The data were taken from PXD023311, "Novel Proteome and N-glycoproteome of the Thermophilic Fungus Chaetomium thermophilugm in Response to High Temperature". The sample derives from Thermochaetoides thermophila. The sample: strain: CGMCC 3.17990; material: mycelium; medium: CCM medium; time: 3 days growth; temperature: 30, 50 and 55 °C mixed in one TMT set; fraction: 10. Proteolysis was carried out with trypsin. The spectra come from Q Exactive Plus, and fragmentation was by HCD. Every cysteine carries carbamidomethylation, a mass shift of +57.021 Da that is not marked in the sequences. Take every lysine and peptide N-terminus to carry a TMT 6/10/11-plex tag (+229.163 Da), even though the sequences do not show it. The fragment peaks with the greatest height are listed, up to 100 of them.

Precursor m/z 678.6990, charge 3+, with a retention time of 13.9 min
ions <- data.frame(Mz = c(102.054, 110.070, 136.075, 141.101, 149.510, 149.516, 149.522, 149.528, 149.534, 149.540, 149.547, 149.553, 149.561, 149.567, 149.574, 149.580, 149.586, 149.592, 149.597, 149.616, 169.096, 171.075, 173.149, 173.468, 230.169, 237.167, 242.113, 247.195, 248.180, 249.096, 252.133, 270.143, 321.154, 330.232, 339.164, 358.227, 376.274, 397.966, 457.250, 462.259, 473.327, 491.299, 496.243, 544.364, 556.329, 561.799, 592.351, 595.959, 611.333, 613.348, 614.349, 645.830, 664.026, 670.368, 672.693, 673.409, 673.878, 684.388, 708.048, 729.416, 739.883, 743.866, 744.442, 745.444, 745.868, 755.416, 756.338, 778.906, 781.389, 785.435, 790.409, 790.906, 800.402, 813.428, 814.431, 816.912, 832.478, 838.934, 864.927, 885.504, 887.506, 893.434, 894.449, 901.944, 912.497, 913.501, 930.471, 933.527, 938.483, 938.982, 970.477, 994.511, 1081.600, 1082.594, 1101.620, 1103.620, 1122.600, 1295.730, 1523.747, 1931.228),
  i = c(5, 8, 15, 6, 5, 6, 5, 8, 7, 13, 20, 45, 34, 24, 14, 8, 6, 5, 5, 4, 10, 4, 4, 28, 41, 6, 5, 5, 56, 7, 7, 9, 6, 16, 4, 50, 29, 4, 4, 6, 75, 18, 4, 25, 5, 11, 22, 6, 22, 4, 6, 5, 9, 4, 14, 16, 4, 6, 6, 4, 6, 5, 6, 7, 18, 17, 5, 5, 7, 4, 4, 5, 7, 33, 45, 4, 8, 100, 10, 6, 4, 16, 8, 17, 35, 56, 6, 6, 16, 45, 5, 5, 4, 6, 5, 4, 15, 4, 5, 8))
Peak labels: -
Potential peptides: no reliable match